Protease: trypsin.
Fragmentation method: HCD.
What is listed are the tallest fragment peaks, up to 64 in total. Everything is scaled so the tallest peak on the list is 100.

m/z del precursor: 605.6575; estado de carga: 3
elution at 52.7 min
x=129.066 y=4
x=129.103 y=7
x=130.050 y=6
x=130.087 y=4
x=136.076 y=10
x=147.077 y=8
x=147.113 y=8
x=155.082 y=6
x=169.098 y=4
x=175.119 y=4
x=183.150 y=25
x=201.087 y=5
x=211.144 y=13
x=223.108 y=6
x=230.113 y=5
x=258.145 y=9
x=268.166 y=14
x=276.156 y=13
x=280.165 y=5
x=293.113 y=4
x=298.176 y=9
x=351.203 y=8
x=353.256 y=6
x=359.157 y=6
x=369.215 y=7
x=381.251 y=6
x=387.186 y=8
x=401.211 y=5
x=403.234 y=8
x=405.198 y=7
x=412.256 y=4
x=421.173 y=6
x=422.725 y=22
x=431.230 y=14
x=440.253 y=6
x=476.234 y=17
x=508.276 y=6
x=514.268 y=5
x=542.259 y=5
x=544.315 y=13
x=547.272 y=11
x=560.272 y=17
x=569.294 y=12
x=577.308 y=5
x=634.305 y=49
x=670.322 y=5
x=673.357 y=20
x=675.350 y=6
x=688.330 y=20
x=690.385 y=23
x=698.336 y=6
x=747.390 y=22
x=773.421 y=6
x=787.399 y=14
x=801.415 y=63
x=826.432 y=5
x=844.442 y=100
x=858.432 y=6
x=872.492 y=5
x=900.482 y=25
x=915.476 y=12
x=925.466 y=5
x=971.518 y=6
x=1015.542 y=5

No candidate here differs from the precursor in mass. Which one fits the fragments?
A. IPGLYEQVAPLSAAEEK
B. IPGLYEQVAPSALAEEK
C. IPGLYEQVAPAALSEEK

Answer: A
Matched b and y ions per candidate: 18 for A, 16 for B and 15 for C.

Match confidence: 98%
What each peak is: 147.113 -> y1 | 276.156 -> y2 | 405.198 -> y3 | 476.234 -> y4 | 547.272 -> y5 | 634.305 -> y6 | 747.390 -> y7 | 844.442 -> y8 | 422.725 -> y8 2+ | 915.476 -> y9 | 211.144 -> b2 | 268.166 -> b3 | 381.251 -> b4 | 544.315 -> b5 | 673.357 -> b6 | 801.415 -> b7 | 900.482 -> b8 | 971.518 -> b9 | 129.103 -> y1-H2O | 130.087 -> y1-NH3 | 258.145 -> y2-H2O | 387.186 -> y3-H2O | 826.432 -> y8-H2O | 183.150 -> a2 | 353.256 -> a4 | 773.421 -> a7 | 872.492 -> a8 | 155.082 -> int. PG | 169.098 -> int. AP | 201.087 -> int. AE | 230.113 -> int. SAA | 280.165 -> int. PLS-H2O | 293.113 -> int. YE | 298.176 -> int. PLS | 359.157 -> int. SAAE | 369.215 -> int. APLS | 421.173 -> int. YEQ | 431.230 -> int. PGLY | 440.253 -> int. PLSAA | 560.272 -> int. PGLYE | 569.294 -> int. PLSAAE | 688.330 -> int. PGLYEQ | 136.076 -> imm. Y